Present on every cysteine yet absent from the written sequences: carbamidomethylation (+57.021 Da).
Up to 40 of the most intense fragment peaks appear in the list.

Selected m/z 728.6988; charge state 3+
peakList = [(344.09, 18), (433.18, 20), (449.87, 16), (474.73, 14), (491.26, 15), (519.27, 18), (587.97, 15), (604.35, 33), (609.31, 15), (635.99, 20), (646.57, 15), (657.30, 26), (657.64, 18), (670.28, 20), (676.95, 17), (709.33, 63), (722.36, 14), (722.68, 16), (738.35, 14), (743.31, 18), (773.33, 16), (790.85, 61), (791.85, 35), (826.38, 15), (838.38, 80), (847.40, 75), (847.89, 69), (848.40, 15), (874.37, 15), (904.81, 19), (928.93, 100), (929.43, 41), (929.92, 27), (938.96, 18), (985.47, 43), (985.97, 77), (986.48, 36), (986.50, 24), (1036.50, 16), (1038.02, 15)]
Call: LTLYLK(+114.04)EDQQEYLEER
Conf.: 0.99
Molecular formula: C96H150N24O34
Calculated monoisotopic mass: 2183.0746 Da
Explained intensity: 49%
Bond coverage: 9 of 15
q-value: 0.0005
Precursor neutral mass: 2183.075 Da
Order taken from the database: E7-Q10, Y12-L13, E14-R16
Peaks accounted for:
433.18 → y(3)
491.26 → b(4)
604.35 → b(5)
657.64 → y(14) 3+
670.28 → y(10) 2+
709.33 → y(5)
738.35 → b(11) 2+
790.85 → y(11) 2+
838.38 → y(6)
847.40 → y(12) 2+
928.93 → y(13) 2+
985.97 → y(14) 2+
1036.50 → y(15) 2+

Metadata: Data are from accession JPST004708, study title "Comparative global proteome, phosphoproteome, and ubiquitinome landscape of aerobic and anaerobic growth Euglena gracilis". The sample derives from Euglena gracilis. Cleaved with trypsin. Low-resolution MS/MS; allow 0.5 m/z on fragment masses.